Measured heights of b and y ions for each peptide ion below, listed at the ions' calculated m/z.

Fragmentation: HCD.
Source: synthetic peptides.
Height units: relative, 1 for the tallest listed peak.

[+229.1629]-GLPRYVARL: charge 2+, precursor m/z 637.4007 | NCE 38
	m/z: 132.102, relInt: 0.02, assignment: y1
	m/z: 287.192, relInt: 0.19, assignment: b1
	m/z: 288.203, relInt: 0.05, assignment: y2
	m/z: 327.218, relInt: 0.06, assignment: b4^2+
	m/z: 359.240, relInt: 0.03, assignment: y3
	m/z: 400.276, relInt: 0.35, assignment: b2
	m/z: 408.750, relInt: 0.03, assignment: b5^2+
	m/z: 437.767, relInt: 0.11, assignment: y7^2+
	m/z: 458.284, relInt: 0.06, assignment: b6^2+
	m/z: 493.803, relInt: 0.10, assignment: b7^2+
	m/z: 494.309, relInt: 0.05, assignment: y8^2+
	m/z: 571.853, relInt: 1.00, assignment: b8^2+
	m/z: 621.372, relInt: 0.10, assignment: y5
	m/z: 653.430, relInt: 0.05, assignment: b4
	m/z: 874.526, relInt: 0.06, assignment: y7
	m/z: 915.561, relInt: 0.03, assignment: b6
	m/z: 986.598, relInt: 0.16, assignment: b7

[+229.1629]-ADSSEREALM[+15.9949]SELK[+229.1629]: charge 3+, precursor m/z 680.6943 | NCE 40
	m/z: 301.207, relInt: 0.24, assignment: b1
	m/z: 376.276, relInt: 1.00, assignment: y1
	m/z: 416.234, relInt: 0.90, assignment: b2
	m/z: 438.225, relInt: 0.37, assignment: b6^2+
	m/z: 489.360, relInt: 0.77, assignment: y2
	m/z: 502.746, relInt: 0.18, assignment: b7^2+
	m/z: 503.266, relInt: 0.26, assignment: b3
	m/z: 538.265, relInt: 0.23, assignment: b8^2+
	m/z: 583.320, relInt: 0.02, assignment: y8^2+
	m/z: 590.298, relInt: 0.35, assignment: b4
	m/z: 594.807, relInt: 0.21, assignment: b9^2+
	m/z: 618.402, relInt: 0.47, assignment: y3
	m/z: 661.371, relInt: 0.04, assignment: y9^2+
	m/z: 668.324, relInt: 0.02, assignment: b10^2+
	m/z: 705.434, relInt: 0.78, assignment: y4
	m/z: 719.341, relInt: 0.52, assignment: b5
	m/z: 776.362, relInt: 0.02, assignment: b12^2+
	m/z: 812.924, relInt: 0.06, assignment: y12^2+
	m/z: 832.904, relInt: 0.03, assignment: b13^2+
	m/z: 852.470, relInt: 0.06, assignment: y5
	m/z: 870.438, relInt: 0.03, assignment: y13^2+
	m/z: 875.442, relInt: 0.15, assignment: b6
	m/z: 965.554, relInt: 0.02, assignment: y6
	m/z: 1004.485, relInt: 0.09, assignment: b7
	m/z: 1075.522, relInt: 0.05, assignment: b8
	m/z: 1188.606, relInt: 0.08, assignment: b9

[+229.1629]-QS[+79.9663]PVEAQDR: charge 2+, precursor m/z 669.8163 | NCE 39
	m/z: 175.119, relInt: 1.00, assignment: y1
	m/z: 290.146, relInt: 0.08, assignment: y2
	m/z: 358.229, relInt: 0.44, assignment: b1
	m/z: 418.204, relInt: 0.06, assignment: y3
	m/z: 489.242, relInt: 0.47, assignment: y4
	m/z: 525.227, relInt: 0.10, assignment: b2
	m/z: 618.284, relInt: 0.09, assignment: y5
	m/z: 721.348, relInt: 0.07, assignment: b4
	m/z: 814.405, relInt: 0.86, assignment: y7
	m/z: 850.391, relInt: 0.06, assignment: b5

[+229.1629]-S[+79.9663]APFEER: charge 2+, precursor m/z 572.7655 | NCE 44
	m/z: 175.119, relInt: 1.00, assignment: y1
	m/z: 304.162, relInt: 0.90, assignment: y2
	m/z: 339.166, relInt: 0.04, assignment: y5^2+
	m/z: 397.169, relInt: 0.21, assignment: b1
	m/z: 433.204, relInt: 0.06, assignment: y3
	m/z: 468.206, relInt: 0.10, assignment: b2
	m/z: 565.258, relInt: 0.02, assignment: b3
	m/z: 580.273, relInt: 0.07, assignment: y4
	m/z: 677.325, relInt: 0.24, assignment: y5
	m/z: 712.327, relInt: 0.04, assignment: b4
	m/z: 748.362, relInt: 0.13, assignment: y6
	m/z: 841.369, relInt: 0.03, assignment: b5

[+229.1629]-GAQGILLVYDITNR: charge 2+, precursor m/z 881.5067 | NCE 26
	m/z: 175.119, relInt: 0.16, assignment: y1
	m/z: 287.192, relInt: 0.03, assignment: b1
	m/z: 289.162, relInt: 0.02, assignment: y2
	m/z: 358.229, relInt: 0.11, assignment: b2
	m/z: 390.210, relInt: 0.02, assignment: y3
	m/z: 486.287, relInt: 0.15, assignment: b3
	m/z: 503.294, relInt: 1.00, assignment: y4
	m/z: 543.309, relInt: 0.03, assignment: b4
	m/z: 618.321, relInt: 0.04, assignment: y5
	m/z: 656.393, relInt: 0.26, assignment: b5
	m/z: 769.477, relInt: 0.20, assignment: b6
	m/z: 781.384, relInt: 0.15, assignment: y6
	m/z: 981.629, relInt: 0.26, assignment: b8
	m/z: 993.536, relInt: 0.14, assignment: y8
	m/z: 1106.620, relInt: 0.20, assignment: y9
	m/z: 1144.693, relInt: 0.07, assignment: b9
	m/z: 1219.704, relInt: 0.08, assignment: y10
	m/z: 1259.720, relInt: 0.73, assignment: b10
	m/z: 1276.726, relInt: 0.11, assignment: y11
	m/z: 1372.804, relInt: 0.10, assignment: b11
	m/z: 1404.785, relInt: 0.08, assignment: y12
	m/z: 1587.894, relInt: 0.07, assignment: b13

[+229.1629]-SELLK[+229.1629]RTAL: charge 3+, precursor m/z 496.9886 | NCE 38
	m/z: 132.102, relInt: 0.40, assignment: y1
	m/z: 203.139, relInt: 0.26, assignment: y2
	m/z: 304.187, relInt: 0.05, assignment: y3
	m/z: 317.202, relInt: 0.18, assignment: b1
	m/z: 409.276, relInt: 0.10, assignment: y5^2+
	m/z: 446.245, relInt: 1.00, assignment: b2
	m/z: 460.288, relInt: 0.09, assignment: y4
	m/z: 465.819, relInt: 0.27, assignment: y6^2+
	m/z: 515.339, relInt: 0.92, assignment: b5^2+
	m/z: 522.361, relInt: 0.48, assignment: y7^2+
	m/z: 559.329, relInt: 0.67, assignment: b3
	m/z: 586.882, relInt: 0.16, assignment: y8^2+
	m/z: 643.913, relInt: 0.04, assignment: b7^2+
	m/z: 672.413, relInt: 0.10, assignment: b4
	m/z: 817.546, relInt: 0.02, assignment: y5
	m/z: 930.630, relInt: 0.02, assignment: y6

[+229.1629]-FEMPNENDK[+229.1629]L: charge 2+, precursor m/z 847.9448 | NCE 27
	m/z: 489.360, relInt: 0.10, assignment: y2
	m/z: 506.281, relInt: 0.05, assignment: b2
	m/z: 637.322, relInt: 0.10, assignment: b3
	m/z: 782.398, relInt: 0.05, assignment: b9^2+
	m/z: 847.472, relInt: 1.00, assignment: y5
	m/z: 1058.568, relInt: 0.10, assignment: y7
	m/z: 1206.530, relInt: 0.10, assignment: b8

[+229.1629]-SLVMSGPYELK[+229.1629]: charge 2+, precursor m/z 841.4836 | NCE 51
	m/z: 317.202, relInt: 1.00, assignment: b1
	m/z: 376.276, relInt: 0.14, assignment: y1
	m/z: 430.286, relInt: 0.61, assignment: b2
	m/z: 489.360, relInt: 0.06, assignment: y2
	m/z: 529.355, relInt: 0.30, assignment: b3
	m/z: 618.402, relInt: 0.02, assignment: y3
	m/z: 660.395, relInt: 0.09, assignment: b4
	m/z: 747.427, relInt: 0.04, assignment: b5
	m/z: 804.449, relInt: 0.03, assignment: b6

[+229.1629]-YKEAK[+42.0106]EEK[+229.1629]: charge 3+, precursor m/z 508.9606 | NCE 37
	m/z: 261.168, relInt: 0.03, assignment: b2^2+
	m/z: 325.689, relInt: 0.05, assignment: b3^2+
	m/z: 376.276, relInt: 0.90, assignment: y1
	m/z: 402.737, relInt: 0.07, assignment: y4^2+
	m/z: 446.260, relInt: 0.03, assignment: b5^2+
	m/z: 505.318, relInt: 0.87, assignment: y2
	m/z: 521.328, relInt: 0.46, assignment: b2
	m/z: 634.361, relInt: 1.00, assignment: y3
	m/z: 650.371, relInt: 0.38, assignment: b3
	m/z: 721.408, relInt: 0.20, assignment: b4
	m/z: 804.466, relInt: 0.26, assignment: y4
	m/z: 875.504, relInt: 0.03, assignment: y5
	m/z: 891.514, relInt: 0.04, assignment: b5

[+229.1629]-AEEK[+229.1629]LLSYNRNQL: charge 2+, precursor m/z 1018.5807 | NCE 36
	m/z: 301.207, relInt: 0.81, assignment: b1
	m/z: 430.250, relInt: 0.71, assignment: b2
	m/z: 530.305, relInt: 0.26, assignment: y4
	m/z: 559.292, relInt: 0.47, assignment: b3
	m/z: 571.863, relInt: 0.37, assignment: b6^2+
	m/z: 615.379, relInt: 0.36, assignment: b7^2+
	m/z: 644.347, relInt: 0.27, assignment: y5
	m/z: 739.438, relInt: 0.62, assignment: y10^2+
	m/z: 753.932, relInt: 0.17, assignment: b9^2+
	m/z: 803.959, relInt: 0.67, assignment: y11^2+
	m/z: 807.411, relInt: 0.25, assignment: y6
	m/z: 831.983, relInt: 0.92, assignment: b10^2+
	m/z: 868.481, relInt: 0.41, assignment: y12^2+
	m/z: 889.004, relInt: 0.75, assignment: b11^2+
	m/z: 894.443, relInt: 1.00, assignment: y7
	m/z: 916.550, relInt: 0.77, assignment: b4
	m/z: 953.033, relInt: 0.67, assignment: b12^2+
	m/z: 1007.527, relInt: 0.80, assignment: y8
	m/z: 1029.635, relInt: 0.66, assignment: b5
	m/z: 1120.611, relInt: 0.28, assignment: y9
	m/z: 1142.719, relInt: 0.67, assignment: b6
	m/z: 1229.751, relInt: 0.20, assignment: b7
	m/z: 1477.869, relInt: 0.34, assignment: y10

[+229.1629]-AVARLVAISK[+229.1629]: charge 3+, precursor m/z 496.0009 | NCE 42
	m/z: 288.700, relInt: 0.01, assignment: y3^2+
	m/z: 301.207, relInt: 0.28, assignment: b1
	m/z: 314.211, relInt: 0.47, assignment: b4^2+
	m/z: 370.753, relInt: 0.06, assignment: b5^2+
	m/z: 376.276, relInt: 0.33, assignment: y1
	m/z: 400.276, relInt: 0.43, assignment: b2
	m/z: 420.287, relInt: 0.08, assignment: b6^2+
	m/z: 455.805, relInt: 0.18, assignment: b7^2+
	m/z: 463.308, relInt: 1.00, assignment: y2
	m/z: 471.313, relInt: 0.27, assignment: b3
	m/z: 508.345, relInt: 0.02, assignment: y7^2+
	m/z: 512.347, relInt: 0.07, assignment: b8^2+
	m/z: 543.863, relInt: 0.05, assignment: y8^2+
	m/z: 555.863, relInt: 0.06, assignment: b9^2+
	m/z: 576.392, relInt: 0.40, assignment: y3
	m/z: 593.398, relInt: 0.09, assignment: y9^2+
	m/z: 627.414, relInt: 0.02, assignment: b4
	m/z: 647.429, relInt: 0.58, assignment: y4
	m/z: 740.498, relInt: 0.02, assignment: b5
	m/z: 746.497, relInt: 0.16, assignment: y5
	m/z: 839.566, relInt: 0.03, assignment: b6
	m/z: 859.581, relInt: 0.10, assignment: y6
	m/z: 910.604, relInt: 0.05, assignment: b7
	m/z: 1023.688, relInt: 0.02, assignment: b8
	m/z: 1110.720, relInt: 0.02, assignment: b9

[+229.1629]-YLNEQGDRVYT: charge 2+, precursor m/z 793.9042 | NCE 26
	m/z: 538.298, relInt: 0.67, assignment: y4
	m/z: 603.309, relInt: 0.33, assignment: b8^2+
	m/z: 734.375, relInt: 1.00, assignment: b10^2+
	m/z: 749.403, relInt: 0.33, assignment: b4
	m/z: 1049.510, relInt: 0.67, assignment: b7
	m/z: 1194.575, relInt: 0.33, assignment: y10